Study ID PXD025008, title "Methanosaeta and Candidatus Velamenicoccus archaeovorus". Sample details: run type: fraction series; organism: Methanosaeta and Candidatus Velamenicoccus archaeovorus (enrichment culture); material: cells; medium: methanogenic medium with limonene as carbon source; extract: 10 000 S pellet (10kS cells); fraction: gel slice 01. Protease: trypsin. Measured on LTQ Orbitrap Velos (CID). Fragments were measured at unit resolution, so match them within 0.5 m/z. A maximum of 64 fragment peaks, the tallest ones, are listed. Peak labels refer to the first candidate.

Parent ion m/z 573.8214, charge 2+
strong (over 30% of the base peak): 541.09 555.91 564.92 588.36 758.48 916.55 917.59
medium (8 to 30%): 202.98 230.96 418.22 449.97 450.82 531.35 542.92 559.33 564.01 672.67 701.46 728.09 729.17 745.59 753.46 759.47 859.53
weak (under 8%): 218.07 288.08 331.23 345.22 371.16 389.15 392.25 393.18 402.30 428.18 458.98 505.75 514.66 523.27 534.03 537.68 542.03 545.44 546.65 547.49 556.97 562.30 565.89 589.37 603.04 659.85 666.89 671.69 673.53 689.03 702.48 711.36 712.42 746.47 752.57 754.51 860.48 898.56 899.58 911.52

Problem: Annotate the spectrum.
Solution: y2 +AK = 218.07, y3 +I = 331.23, y4 +S = 418.22, y5 +L = 531.35, y6 +G = 588.36, y7 +L = 701.46, y8 +G = 758.48, y9 +T = 859.53, y10 +G = 916.55, y11++ +E = 523.27, b2 +TE = 230.96, b3 +G = 288.08, b4 +T = 389.15, b6 +GL = 559.33, y10-H2O = 898.56, y10-H2O++ = 449.97, b4-H2O = 371.16, b5-H2O = 428.18, b8-H2O = 711.36, b10-H2O = 911.52, a2 = 202.98, p-H2O++ = 564.92, y6 iso1 = 589.37, b8-H2O iso1 = 712.42, y8 iso1 = 759.47, y9 iso1 = 860.48, y10 iso1 = 917.59

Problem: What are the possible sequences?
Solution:
- TEGTGLGLSIAK [high]

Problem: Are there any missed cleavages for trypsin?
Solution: It has none.

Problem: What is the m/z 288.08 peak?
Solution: For m/z 288.08, the assignment is b3: the first 3 residues (TEG), charge 1+.